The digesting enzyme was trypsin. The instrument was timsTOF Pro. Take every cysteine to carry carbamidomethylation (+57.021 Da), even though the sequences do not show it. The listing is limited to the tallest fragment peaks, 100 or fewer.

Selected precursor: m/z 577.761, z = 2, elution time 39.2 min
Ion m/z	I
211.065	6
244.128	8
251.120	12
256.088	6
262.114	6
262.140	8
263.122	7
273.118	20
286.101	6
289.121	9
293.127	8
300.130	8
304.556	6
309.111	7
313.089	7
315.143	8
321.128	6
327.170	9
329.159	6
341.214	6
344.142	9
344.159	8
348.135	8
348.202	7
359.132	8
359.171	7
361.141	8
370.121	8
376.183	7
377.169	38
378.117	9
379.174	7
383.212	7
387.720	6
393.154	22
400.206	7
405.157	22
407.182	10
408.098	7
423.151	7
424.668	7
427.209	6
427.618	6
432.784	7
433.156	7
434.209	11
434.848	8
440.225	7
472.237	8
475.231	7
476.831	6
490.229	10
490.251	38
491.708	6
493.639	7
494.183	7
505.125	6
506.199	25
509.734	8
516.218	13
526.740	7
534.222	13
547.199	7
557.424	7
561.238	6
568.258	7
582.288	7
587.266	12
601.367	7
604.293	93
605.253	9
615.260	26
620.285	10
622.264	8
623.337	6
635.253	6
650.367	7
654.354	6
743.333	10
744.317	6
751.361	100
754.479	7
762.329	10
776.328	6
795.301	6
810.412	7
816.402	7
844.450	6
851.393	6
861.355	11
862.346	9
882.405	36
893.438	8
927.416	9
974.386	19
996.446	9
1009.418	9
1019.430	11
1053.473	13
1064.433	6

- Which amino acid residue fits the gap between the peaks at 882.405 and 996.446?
  Observed 114.041, residue mass 114.043, matched to asparagine (N).

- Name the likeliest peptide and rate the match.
  TGNMFNIDDK
Posterior probability: 99%
Alternatives: none in contention

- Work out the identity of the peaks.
  751.361: y6, 604.293: y5, 490.251: y4, 377.169: y3, 882.405: y7, 273.118: b3, 1053.473: y9, 587.266: y5-NH3, 490.229: internal-FNID, 996.446: y8, 244.128: y2-H2O, 262.140: y2, 472.237: y4-H2O, 376.183: y6++, 256.088: b3-NH3